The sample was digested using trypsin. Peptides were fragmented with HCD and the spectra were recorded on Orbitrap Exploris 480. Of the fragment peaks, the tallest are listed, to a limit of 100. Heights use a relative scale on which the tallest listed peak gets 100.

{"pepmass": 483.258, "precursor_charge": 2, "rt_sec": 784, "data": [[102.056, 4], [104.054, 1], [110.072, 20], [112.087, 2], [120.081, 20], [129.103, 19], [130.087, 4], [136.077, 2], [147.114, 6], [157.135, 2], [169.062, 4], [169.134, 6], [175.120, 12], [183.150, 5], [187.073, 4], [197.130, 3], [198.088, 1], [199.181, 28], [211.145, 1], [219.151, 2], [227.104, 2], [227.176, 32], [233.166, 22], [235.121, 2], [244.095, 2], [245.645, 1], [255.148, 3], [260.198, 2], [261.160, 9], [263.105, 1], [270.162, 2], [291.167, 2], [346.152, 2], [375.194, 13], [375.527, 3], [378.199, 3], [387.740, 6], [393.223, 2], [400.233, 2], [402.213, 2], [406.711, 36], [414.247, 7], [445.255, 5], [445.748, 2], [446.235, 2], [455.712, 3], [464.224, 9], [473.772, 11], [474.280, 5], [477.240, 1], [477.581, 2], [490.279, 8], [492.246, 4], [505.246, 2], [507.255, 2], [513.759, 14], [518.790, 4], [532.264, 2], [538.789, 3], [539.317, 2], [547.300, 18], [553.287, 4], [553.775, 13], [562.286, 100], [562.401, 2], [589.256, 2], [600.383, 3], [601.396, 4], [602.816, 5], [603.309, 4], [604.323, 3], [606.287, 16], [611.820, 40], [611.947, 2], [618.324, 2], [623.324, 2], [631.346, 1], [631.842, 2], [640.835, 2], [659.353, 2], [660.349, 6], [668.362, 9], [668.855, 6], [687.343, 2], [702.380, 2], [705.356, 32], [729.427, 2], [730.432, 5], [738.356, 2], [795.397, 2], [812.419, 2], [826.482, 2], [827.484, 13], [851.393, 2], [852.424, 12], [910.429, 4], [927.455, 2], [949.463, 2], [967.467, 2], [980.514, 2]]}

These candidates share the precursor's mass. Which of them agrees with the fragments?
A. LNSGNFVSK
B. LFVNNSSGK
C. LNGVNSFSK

B fits best. The b and y ion matches total 2 for A, 8 for B and 2 for C.

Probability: 99%
Interpreted peaks:
- 147.114: y1+
- 291.167: y3+
- 378.199: y4+
- 492.246: y5+
- 606.287: y6+
- 705.356: y7+
- 852.424: y8+
- 261.160: b2+
- 129.103: y1-H2O+
- 130.087: y1-NH3+
- 589.256: y6-NH3+
- 687.343: y7-H2O+
- 233.166: a2+
- 120.081: immonium F